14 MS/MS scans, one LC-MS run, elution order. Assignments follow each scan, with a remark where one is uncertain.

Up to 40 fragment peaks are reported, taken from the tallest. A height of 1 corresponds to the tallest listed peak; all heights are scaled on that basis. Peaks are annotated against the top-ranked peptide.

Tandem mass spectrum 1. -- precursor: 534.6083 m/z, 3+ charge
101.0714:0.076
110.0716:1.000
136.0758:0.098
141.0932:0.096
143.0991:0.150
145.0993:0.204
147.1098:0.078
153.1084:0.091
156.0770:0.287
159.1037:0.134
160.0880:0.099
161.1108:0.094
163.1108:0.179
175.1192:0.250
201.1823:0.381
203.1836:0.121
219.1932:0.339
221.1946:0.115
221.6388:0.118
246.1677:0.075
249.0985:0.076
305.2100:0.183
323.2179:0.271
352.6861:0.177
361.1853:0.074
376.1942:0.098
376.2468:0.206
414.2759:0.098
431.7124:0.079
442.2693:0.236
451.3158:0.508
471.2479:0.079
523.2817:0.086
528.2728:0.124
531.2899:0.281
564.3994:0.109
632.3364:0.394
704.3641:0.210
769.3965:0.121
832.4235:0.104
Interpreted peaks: 175.1192 (y1), 361.1853 (y3), 531.2899 (y5), 632.3364 (y6), 769.3965 (y7), 442.2693 (b1), 221.6388 (b1²⁺), 704.3641 (b3), 352.6861 (b3²⁺), 832.4235 (b4), 376.1942 (y7-H2O²⁺), 414.2759 (a1), 528.2728 (prec-H2O³⁺), 101.0714 (Q immonium), 110.0716 (H immonium), 305.2100 (cleaved tag)
Top candidate: [iTRAQ8plex]-HFDQHTGLGER with an M+1 precursor [99%]

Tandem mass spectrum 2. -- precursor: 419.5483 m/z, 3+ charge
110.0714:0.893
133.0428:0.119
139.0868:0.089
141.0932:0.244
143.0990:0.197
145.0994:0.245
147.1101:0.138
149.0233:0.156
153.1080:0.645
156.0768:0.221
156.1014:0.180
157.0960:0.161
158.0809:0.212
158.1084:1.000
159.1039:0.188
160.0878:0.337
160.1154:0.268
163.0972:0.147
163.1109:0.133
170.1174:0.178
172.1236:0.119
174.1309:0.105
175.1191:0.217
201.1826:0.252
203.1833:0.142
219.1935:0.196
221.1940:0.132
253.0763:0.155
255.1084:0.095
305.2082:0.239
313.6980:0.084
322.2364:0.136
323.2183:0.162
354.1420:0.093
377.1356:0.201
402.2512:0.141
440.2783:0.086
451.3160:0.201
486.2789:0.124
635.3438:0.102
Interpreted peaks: 156.0768 (y1), 255.1084 (y4²⁺), 635.3438 (b3), 354.1420 (y3-H2O), 110.0714 (H immonium), 133.0428 (C(cam) immonium)
Top candidate: [iTRAQ8plex]-LC[Carbamidomethyl]GIHTDH [35%]

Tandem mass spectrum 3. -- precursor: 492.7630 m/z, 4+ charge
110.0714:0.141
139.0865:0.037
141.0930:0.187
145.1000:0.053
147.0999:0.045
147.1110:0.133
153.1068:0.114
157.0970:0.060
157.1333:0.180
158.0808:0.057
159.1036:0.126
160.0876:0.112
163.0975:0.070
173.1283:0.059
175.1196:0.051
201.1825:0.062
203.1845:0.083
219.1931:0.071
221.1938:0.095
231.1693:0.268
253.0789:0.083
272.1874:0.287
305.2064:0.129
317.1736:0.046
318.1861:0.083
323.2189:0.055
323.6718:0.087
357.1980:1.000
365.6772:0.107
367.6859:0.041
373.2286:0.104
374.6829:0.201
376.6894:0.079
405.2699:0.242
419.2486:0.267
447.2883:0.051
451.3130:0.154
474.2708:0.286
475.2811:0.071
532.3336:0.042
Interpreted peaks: none made
Top candidate: no reliable match

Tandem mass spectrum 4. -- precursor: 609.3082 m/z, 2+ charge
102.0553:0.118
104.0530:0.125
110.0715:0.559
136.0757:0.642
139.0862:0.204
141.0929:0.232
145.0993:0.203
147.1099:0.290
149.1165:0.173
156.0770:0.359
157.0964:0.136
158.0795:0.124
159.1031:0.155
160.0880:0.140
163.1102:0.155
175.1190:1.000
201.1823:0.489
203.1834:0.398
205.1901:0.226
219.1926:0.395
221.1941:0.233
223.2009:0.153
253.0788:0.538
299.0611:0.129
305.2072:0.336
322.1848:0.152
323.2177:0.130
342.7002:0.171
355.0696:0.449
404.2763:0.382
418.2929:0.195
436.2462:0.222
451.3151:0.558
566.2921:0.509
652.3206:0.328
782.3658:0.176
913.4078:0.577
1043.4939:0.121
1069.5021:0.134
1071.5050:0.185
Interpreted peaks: 175.1190 (y1), 566.2921 (y4), 782.3658 (y6), 436.2462 (b1), 652.3206 (b3), 1043.4939 (b6), 104.0530 (M immonium), 136.0757 (Y immonium)
Top candidate: [iTRAQ8plex]-MTDYLDR [75%]

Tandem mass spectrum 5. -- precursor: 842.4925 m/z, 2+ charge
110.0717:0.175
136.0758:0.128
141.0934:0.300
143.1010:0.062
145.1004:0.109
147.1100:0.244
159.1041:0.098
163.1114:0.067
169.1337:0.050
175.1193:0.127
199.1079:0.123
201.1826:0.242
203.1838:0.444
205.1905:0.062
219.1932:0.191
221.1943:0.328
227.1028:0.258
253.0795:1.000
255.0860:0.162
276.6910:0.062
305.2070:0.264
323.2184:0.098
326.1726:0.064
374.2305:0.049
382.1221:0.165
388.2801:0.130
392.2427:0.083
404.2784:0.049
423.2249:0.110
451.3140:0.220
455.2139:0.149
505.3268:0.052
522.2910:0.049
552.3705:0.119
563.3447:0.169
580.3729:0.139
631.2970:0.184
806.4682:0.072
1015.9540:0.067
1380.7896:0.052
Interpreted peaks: 451.3140 (y1), 552.3705 (y2), 392.2427 (b1), 505.3268 (b2)
Top candidate: [iTRAQ8plex]-SLINAVDDTK[iTRAQ8plex] [55%]

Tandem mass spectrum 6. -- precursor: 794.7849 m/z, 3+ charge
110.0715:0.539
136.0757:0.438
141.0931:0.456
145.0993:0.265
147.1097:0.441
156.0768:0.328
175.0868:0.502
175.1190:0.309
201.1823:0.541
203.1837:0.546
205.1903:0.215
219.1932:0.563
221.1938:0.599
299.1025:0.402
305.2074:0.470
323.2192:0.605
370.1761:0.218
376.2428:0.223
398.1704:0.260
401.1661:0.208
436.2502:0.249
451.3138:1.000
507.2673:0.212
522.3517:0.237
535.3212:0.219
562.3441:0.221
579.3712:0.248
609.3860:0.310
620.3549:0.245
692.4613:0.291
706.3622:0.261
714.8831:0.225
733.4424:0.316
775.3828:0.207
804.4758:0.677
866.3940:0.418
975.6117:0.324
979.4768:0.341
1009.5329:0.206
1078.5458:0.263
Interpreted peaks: 451.3138 (y1), 522.3517 (y2), 609.3860 (y3), 507.2673 (b2), 620.3549 (b3), 733.4424 (b4), 804.4758 (b5), 401.1661 (internal PTSD)
Top candidate: [iTRAQ8plex]-SDILAPVSPTSDVSVSAK[iTRAQ8plex] with an M+1 precursor [90%]
Protein match: Uncharacterized protein (C7M84_015402, A0A3R7MP64)
Taxon: Penaeus vannamei

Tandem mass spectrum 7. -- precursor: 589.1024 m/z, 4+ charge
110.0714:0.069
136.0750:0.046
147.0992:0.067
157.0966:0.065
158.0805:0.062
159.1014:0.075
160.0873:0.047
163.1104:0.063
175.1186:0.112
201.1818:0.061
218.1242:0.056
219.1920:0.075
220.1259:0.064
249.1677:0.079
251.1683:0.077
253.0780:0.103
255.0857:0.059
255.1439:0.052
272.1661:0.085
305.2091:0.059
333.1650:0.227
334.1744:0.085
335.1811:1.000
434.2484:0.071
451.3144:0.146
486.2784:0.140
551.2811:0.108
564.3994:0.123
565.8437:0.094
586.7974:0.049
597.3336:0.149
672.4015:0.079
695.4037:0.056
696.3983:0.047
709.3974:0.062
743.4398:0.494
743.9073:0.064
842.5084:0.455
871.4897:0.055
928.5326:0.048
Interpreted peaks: 451.3144 (y1), 564.3994 (y2), 565.8437 (b7²⁺), 709.3974 (b10²⁺), 672.4015 (b3-NH3), 743.9073 (b11-H2O²⁺)
Top candidate: [iTRAQ8plex]-RIDQSILTGESVSVIK[iTRAQ8plex] [80%]

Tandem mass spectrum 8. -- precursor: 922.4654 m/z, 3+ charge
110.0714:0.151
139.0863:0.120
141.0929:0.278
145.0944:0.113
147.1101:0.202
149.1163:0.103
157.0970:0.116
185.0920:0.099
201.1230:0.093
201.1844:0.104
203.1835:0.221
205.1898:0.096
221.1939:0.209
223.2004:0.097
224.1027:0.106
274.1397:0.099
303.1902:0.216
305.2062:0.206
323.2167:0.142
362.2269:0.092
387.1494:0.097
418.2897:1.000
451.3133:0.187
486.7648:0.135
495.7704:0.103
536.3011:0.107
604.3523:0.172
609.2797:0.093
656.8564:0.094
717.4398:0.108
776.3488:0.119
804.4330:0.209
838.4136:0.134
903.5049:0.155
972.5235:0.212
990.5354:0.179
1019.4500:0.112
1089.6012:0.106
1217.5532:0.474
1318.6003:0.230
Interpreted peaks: 776.3488 (y8), 1019.4500 (y10), 1217.5532 (y12), 609.2797 (y12²⁺), 1318.6003 (y13), 418.2897 (b1), 804.4330 (b5), 903.5049 (b6), 990.5354 (b7), 1089.6012 (b8), 972.5235 (b7-H2O), 157.0970 (internal VG), 185.0920 (internal PS), 201.1230 (internal TV), 387.1494 (internal PSSD)
Top candidate: [iTRAQ8plex]-LPSSDVSVGTTVTPTGWGRPSDSAS [90%]
Mass error: -2.8 ppm
Cleavage: one end was not made by the enzyme

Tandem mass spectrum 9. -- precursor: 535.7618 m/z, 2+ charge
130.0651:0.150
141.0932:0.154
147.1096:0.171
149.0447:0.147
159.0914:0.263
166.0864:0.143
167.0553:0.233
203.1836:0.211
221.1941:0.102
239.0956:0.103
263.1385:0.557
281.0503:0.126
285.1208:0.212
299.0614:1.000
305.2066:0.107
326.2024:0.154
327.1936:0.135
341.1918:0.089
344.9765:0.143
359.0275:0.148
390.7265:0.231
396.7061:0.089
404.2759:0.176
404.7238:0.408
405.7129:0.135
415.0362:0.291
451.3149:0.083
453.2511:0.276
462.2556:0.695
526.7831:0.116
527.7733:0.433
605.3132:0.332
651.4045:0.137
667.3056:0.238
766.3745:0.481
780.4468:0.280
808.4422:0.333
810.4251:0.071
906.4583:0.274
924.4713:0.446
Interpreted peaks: 166.0864 (y1), 605.3132 (b4), 159.0914 (W immonium)
Top candidate: [iTRAQ8plex]-GAGDWNF [30%]

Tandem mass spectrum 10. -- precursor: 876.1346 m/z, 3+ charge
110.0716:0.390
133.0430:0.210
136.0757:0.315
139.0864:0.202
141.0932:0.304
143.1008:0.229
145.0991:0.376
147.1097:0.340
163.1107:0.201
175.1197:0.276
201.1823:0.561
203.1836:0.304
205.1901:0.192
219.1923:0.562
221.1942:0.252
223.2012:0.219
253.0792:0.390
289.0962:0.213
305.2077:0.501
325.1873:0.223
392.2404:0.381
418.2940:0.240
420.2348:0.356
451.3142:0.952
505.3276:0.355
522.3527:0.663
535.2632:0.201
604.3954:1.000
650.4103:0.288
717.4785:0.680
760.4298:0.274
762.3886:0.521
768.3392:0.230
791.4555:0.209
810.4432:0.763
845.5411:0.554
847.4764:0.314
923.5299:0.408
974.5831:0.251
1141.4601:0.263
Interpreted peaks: 451.3142 (y1), 522.3527 (y2), 650.4103 (y3), 810.4432 (y4), 923.5299 (y5), 762.3886 (y11²⁺), 392.2404 (b1), 505.3276 (b2), 604.3954 (b3), 717.4785 (b4), 845.5411 (b5), 974.5831 (b6), 289.0962 (internal C[Carbamidomethyl]Q), 133.0430 (C(cam) immonium)
Top candidate: [iTRAQ8plex]-SLVLQEEDDGAELLC[Carbamidomethyl]QAK[iTRAQ8plex] [99%]
Mass error: +1.5 ppm
Protein match: protein-tyrosine-phosphatase (C7M84_002575, A0A423TQH5)
Taxon: Penaeus vannamei
Cleavage: one end was not made by the enzyme

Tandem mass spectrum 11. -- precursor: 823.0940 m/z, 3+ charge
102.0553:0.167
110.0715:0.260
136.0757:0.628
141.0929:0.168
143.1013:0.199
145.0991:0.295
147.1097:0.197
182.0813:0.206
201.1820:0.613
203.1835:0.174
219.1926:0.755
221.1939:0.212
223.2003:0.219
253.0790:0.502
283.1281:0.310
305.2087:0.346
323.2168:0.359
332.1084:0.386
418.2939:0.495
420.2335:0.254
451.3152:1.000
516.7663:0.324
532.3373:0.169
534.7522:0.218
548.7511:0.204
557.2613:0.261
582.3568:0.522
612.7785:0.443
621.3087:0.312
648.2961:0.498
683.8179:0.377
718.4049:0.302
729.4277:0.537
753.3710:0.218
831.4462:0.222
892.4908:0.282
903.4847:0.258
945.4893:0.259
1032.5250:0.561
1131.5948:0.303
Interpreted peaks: 451.3152 (y1), 582.3568 (y2), 729.4277 (y3), 892.4908 (y4), 418.2939 (b1), 532.3373 (b2), 718.4049 (b4), 903.4847 (b6), 1032.5250 (b7), 1131.5948 (b8), 102.0553 (E immonium), 136.0757 (Y immonium)
Top candidate: [iTRAQ8plex]-INADGQEVSENLYFMK[iTRAQ8plex] with an M+1 precursor [45%]; [iTRAQ8plex]-INADGQEVSEN[Deamidated]LYFMK[iTRAQ8plex] [40%]
The extra dalton could be deamidation or an isotope peak.
Protein match: Ubiquitin carboxyl-terminal hydrolase (C7M84_021681, A0A3R7LP93)
Taxon: Penaeus vannamei

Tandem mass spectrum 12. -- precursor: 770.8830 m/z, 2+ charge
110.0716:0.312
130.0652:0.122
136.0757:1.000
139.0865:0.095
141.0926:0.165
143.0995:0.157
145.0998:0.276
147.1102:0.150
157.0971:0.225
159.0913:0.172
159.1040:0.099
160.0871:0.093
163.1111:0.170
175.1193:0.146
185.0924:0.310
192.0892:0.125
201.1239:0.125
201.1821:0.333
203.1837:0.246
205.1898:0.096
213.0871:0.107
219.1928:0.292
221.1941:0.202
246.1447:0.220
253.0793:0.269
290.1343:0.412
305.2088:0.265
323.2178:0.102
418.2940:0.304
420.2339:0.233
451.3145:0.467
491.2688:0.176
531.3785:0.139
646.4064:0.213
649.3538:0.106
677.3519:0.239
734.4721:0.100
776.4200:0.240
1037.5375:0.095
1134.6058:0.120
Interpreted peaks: 290.1343 (y3), 420.2339 (b1), 491.2688 (b2), 677.3519 (b3), 776.4200 (b4), 1037.5375 (b7), 649.3538 (a3), 159.0913 (W immonium), 305.2088 (cleaved tag)
Top candidate: [iTRAQ8plex]-DAWVFGGVDPSS [99%]
Mass error: +0.1 ppm
Protein match: Aminopeptidase NAALADL1 (C7M84_003070, A0A423TP75)
Taxon: Penaeus vannamei
Cleavage: one end was not made by the enzyme

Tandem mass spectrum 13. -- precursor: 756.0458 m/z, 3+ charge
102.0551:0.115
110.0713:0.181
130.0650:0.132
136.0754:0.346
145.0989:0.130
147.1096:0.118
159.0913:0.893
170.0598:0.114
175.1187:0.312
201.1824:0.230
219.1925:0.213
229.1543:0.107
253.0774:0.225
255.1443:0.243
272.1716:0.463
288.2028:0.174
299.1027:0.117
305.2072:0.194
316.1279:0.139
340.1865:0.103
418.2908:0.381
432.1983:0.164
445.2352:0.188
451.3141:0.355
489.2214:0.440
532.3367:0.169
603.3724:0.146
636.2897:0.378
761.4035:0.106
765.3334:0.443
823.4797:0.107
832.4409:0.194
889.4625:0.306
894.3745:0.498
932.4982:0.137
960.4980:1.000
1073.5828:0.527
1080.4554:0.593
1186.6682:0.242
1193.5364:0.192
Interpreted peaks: 175.1187 (y1), 272.1716 (y2), 432.1983 (y3), 489.2214 (y4), 636.2897 (y5), 765.3334 (y6), 894.3745 (y7), 1080.4554 (y8), 1193.5364 (y9), 418.2908 (b1), 532.3367 (b2), 603.3724 (b3), 832.4409 (b5), 889.4625 (b6), 960.4980 (b7), 1073.5828 (b8), 1186.6682 (b9), 255.1443 (y2-NH3), 316.1279 (internal WE), 102.0551 (E immonium), 159.0913 (W immonium)
Top candidate: [iTRAQ8plex]-LNANDGALLWEEFGC[Carbamidomethyl]PR [75%]

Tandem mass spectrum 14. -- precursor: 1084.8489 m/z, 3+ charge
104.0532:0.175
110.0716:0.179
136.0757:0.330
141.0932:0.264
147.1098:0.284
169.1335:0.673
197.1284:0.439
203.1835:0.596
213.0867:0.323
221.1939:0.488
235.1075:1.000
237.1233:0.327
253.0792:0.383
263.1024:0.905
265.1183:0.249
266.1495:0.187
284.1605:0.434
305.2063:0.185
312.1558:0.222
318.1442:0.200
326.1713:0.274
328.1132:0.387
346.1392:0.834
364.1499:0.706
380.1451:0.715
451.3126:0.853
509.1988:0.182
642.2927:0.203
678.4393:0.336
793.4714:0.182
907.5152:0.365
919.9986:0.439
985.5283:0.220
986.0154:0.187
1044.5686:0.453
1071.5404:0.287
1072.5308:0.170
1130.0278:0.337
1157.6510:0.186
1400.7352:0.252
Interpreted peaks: 451.3126 (y1), 678.4393 (y3), 793.4714 (y4), 907.5152 (y5), 1044.5686 (y6), 1157.6510 (y7), 1400.7352 (y9), 919.9986 (y13²⁺), 985.5283 (y14²⁺), 1071.5404 (y16²⁺), 263.1024 (b2), 364.1499 (b3), 346.1392 (b3-H2O), 509.1988 (b4-H2O), 235.1075 (a2), 169.1335 (internal PV-CO), 197.1284 (internal PV), 213.0867 (internal DP), 237.1233 (internal TY-CO), 265.1183 (internal TY), 266.1495 (internal PVS-H2O), 284.1605 (internal PVS), 312.1558 (internal DPV), 326.1713 (internal PDL), 380.1451 (internal TYD), 104.0532 (M immonium), 110.0716 (H immonium), 136.0757 (Y immonium)
Top candidate: DFTYDPVSWGDMPDLINELHNDNIK[iTRAQ8plex] [99%]
Mass error: -4.3 ppm
Protein match: Alpha glucosidase (glu, Q9NFY8)
Taxon: Penaeus vannamei

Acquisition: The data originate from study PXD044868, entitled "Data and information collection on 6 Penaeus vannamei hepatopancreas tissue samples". The origin of the sample is Penaeus vannamei. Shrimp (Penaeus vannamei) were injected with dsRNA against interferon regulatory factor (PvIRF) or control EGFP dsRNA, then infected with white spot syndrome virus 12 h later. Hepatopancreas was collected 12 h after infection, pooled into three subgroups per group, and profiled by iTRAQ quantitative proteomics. Recorded for this sample: material: hepatopancreas; treatment: white spot syndrome virus infection; time: 12 h post infection. The peptides result from digestion with trypsin. Run on Q Exactive HF.